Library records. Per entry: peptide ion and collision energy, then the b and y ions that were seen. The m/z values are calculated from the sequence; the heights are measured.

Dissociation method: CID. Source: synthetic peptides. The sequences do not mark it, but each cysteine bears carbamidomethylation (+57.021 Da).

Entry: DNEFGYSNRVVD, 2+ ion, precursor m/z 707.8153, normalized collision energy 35
<peaks>
    230.077:50 "b2"
    233.113:90 "y2"
    332.182:30 "y3"
    345.182:80 "y6 2+"
    359.120:80 "b3"
    455.225:10 "y8 2+"
    488.283:50 "y4"
    506.188:90 "b4"
    528.759:30 "y9 2+"
    542.228:140 "b9 2+"
    563.210:50 "b5"
    591.762:689 "b10 2+"
    593.280:60 "y10 2+"
    602.326:100 "y5"
    641.297:999 "b11 2+"
    650.302:30 "y11 2+"
    689.358:470 "y6"
    726.273:70 "b6"
    813.305:20 "b7"
    852.421:110 "y7"
    909.442:290 "y8"
    927.348:20 "b8"
    1056.511:190 "y9"
    1083.449:120 "b9"
    1182.517:500 "b10"
    1185.553:40 "y10"
</peaks>

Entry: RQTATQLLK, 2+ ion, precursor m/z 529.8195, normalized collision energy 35
<peaks>
    260.197:240 "y2"
    279.653:30 "b5 2+"
    285.167:20 "b2"
    343.683:60 "b6 2+"
    373.281:110 "y3"
    386.215:70 "b3"
    400.225:220 "b7 2+"
    457.252:120 "b4"
    501.340:40 "y4"
    558.299:80 "b5"
    602.387:40 "y5"
    686.358:599 "b6"
    774.472:30 "y7"
    799.442:999 "b7"
    902.531:70 "y8"
    912.526:809 "b8"
</peaks>

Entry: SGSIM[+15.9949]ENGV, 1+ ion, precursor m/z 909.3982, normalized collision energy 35
<peaks>
    289.151:24 "y3"
    345.177:24 "b4"
    418.193:49 "y4"
    492.212:280 "b5"
    565.229:999 "y5"
    621.255:609 "b6"
    678.313:280 "y6"
    735.298:865 "b7"
    765.345:183 "y7"
    792.319:512 "b8"
</peaks>

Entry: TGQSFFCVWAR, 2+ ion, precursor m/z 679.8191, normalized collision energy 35
<peaks>
    246.156:160 "y2"
    287.135:80 "b3"
    346.171:20 "y5 2+"
    374.167:80 "b4"
    419.705:20 "y6 2+"
    432.235:509 "y3"
    493.239:40 "y7 2+"
    521.235:150 "b5"
    531.304:200 "y4"
    600.785:230 "y9 2+"
    629.295:40 "y10 2+"
    668.304:110 "b6"
    691.334:490 "y5"
    828.334:90 "b7"
    838.403:999 "y6"
    927.403:180 "b8"
    985.471:370 "y7"
    1072.503:539 "y8"
    1113.482:140 "b9"
    1184.519:80 "b10"
</peaks>

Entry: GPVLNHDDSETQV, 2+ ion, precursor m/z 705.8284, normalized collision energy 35
<peaks>
    246.145:42 "y2"
    347.193:114 "y3"
    367.234:21 "b4"
    476.235:21 "y4"
    481.277:21 "b5"
    532.736:52 "b10 2+"
    563.267:52 "y5"
    579.257:31 "y10 2+"
    583.260:260 "b11 2+"
    618.336:62 "b6"
    628.791:42 "y11 2+"
    647.289:999 "b12 2+"
    677.318:52 "y12 2+"
    678.294:94 "y6"
    733.363:31 "b7"
    793.321:21 "y7"
    848.390:146 "b8"
    930.380:10 "y8"
    935.422:62 "b9"
    1044.423:62 "y9"
    1064.464:500 "b10"
    1157.507:52 "y10"
    1165.512:323 "b11"
    1293.571:21 "b12"
</peaks>

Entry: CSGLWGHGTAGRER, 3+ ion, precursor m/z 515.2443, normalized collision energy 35
<peaks>
    175.119:40 "y1"
    230.635:10 "y3 2+"
    248.070:70 "b2"
    294.664:10 "y5 2+"
    305.091:120 "b3"
    345.188:10 "y6 2+"
    373.699:60 "y7 2+"
    418.175:50 "b4"
    442.228:100 "y8 2+"
    460.263:10 "y3"
    470.739:529 "y9 2+"
    478.706:170 "b9 2+"
    563.779:490 "y10 2+"
    588.321:20 "y5"
    604.255:30 "b5"
    620.786:160 "b12 2+"
    648.831:999 "y12 2+"
    661.276:30 "b6"
    685.307:50 "b13 2+"
    689.369:10 "y6"
    692.347:220 "y13 2+"
    798.335:10 "b7"
    883.449:20 "y8"
</peaks>

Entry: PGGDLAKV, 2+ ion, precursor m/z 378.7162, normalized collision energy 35
<peaks>
    118.086:114 "y1"
    155.081:214 "b2"
    212.103:171 "b3"
    215.655:57 "y4 2+"
    246.181:328 "y2"
    273.168:14 "y5 2+"
    301.679:14 "y6 2+"
    317.218:128 "y3"
    320.177:300 "b7 2+"
    327.130:956 "b4"
    330.190:43 "y7 2+"
    430.302:471 "y4"
    440.214:143 "b5"
    511.251:999 "b6"
    545.329:300 "y5"
    602.351:542 "y6"
    639.346:671 "b7"
    659.372:771 "y7"
</peaks>

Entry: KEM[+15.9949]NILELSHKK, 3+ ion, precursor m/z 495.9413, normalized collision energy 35
<peaks>
    147.113:32 "y1"
    250.153:21 "y4 2+"
    258.145:21 "b2"
    275.208:74 "y2"
    306.695:179 "y5 2+"
    316.657:95 "b5 2+"
    371.216:84 "y6 2+"
    373.199:74 "b6 2+"
    405.180:21 "b3"
    412.267:116 "y3"
    427.758:105 "y7 2+"
    437.721:53 "b7 2+"
    484.300:978 "y8 2+"
    499.299:42 "y4"
    519.223:158 "b4"
    537.779:21 "b9 2+"
    541.322:11 "y9 2+"
    606.308:84 "b10 2+"
    612.383:358 "y5"
    614.840:337 "y10 2+"
    632.307:505 "b5"
    670.356:999 "b11 2+"
    679.361:894 "y11 2+"
    741.425:568 "y6"
    745.391:147 "b6"
    854.509:126 "y7"
    874.434:210 "b7"
    987.518:21 "b8"
    1074.550:21 "b9"
    1211.609:11 "b10"
</peaks>

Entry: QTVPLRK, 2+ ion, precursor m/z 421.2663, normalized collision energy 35
<peaks>
    230.114:166 "b2"
    257.179:333 "y4 2+"
    348.214:500 "b6 2+"
    513.351:999 "y4"
    612.419:333 "y5"
</peaks>

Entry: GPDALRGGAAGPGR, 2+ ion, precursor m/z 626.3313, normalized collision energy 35
<peaks>
    270.108:20 "b3"
    329.193:20 "y3"
    341.146:40 "b4"
    386.215:40 "y4"
    454.230:20 "b5"
    456.262:20 "y10 2+"
    457.252:40 "y5"
    491.781:999 "y11 2+"
    528.289:20 "y6"
    539.275:20 "b13 2+"
    549.294:180 "y12 2+"
    585.310:50 "y7"
    597.821:30 "y13 2+"
    610.331:90 "b6"
    642.332:220 "y8"
    667.352:10 "b7"
    724.374:10 "b8"
    795.411:40 "b9"
    866.448:80 "b10"
    923.469:100 "b11"
    1077.544:50 "b13"
</peaks>

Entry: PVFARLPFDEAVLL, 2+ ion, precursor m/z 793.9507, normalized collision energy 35
<peaks>
    245.186:30 "y2"
    344.254:20 "y3"
    415.234:40 "b4"
    522.287:30 "b9 2+"
    544.334:20 "y5"
    571.335:40 "b5"
    586.837:70 "y10 2+"
    622.327:679 "b11 2+"
    659.361:80 "y6"
    671.861:689 "b12 2+"
    684.419:130 "b6"
    695.890:30 "y12 2+"
    728.403:999 "b13 2+"
    745.424:40 "y13 2+"
    781.472:20 "b7"
    903.482:100 "y8"
    928.540:80 "b8"
    1016.566:20 "y9"
    1043.567:60 "b9"
    1172.610:50 "b10"
    1243.704:80 "y11"
    1342.715:140 "b12"
    1390.773:20 "y12"
</peaks>

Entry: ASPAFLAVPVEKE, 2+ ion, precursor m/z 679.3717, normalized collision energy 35
<peaks>
    276.155:60 "y2"
    327.166:20 "b4"
    405.198:50 "y3"
    474.235:90 "b5"
    504.266:20 "y4"
    516.292:20 "y9 2+"
    551.811:10 "y10 2+"
    587.319:180 "b6"
    600.337:909 "y11 2+"
    601.319:999 "y5"
    605.845:30 "b12 2+"
    643.853:60 "y12 2+"
    658.356:280 "b7"
    700.388:280 "y6"
    757.424:529 "b8"
    771.425:300 "y7"
    854.477:40 "b9"
    884.509:190 "y8"
    953.545:50 "b10"
    1031.577:70 "y9"
    1082.588:90 "b11"
    1199.667:20 "y11"
    1210.683:20 "b12"
</peaks>

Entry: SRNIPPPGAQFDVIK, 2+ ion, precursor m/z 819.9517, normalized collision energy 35
<peaks>
    244.140:30 "b2"
    260.197:70 "y2"
    358.183:180 "b3"
    359.265:140 "y3"
    410.227:20 "b8 2+"
    439.243:10 "y8 2+"
    445.746:30 "b9 2+"
    471.267:799 "b4"
    474.292:70 "y4"
    487.769:20 "y9 2+"
    509.775:60 "b10 2+"
    536.295:50 "y10 2+"
    568.320:190 "b5"
    583.309:60 "b11 2+"
    584.822:80 "y11 2+"
    621.361:90 "y5"
    640.823:290 "b12 2+"
    665.373:110 "b6"
    690.357:999 "b13 2+"
    698.385:100 "y13 2+"
    746.899:500 "b14 2+"
    749.419:80 "y6"
    762.426:90 "b7"
    776.436:50 "y14 2+"
    877.478:30 "y8"
    890.484:160 "b9"
    974.531:130 "y9"
    1018.543:140 "b10"
    1071.583:210 "y10"
    1165.611:100 "b11"
    1168.636:879 "y11"
    1280.638:490 "b12"
    1281.720:290 "y12"
    1379.707:380 "b13"
    1395.763:50 "y13"
    1492.791:260 "b14"
</peaks>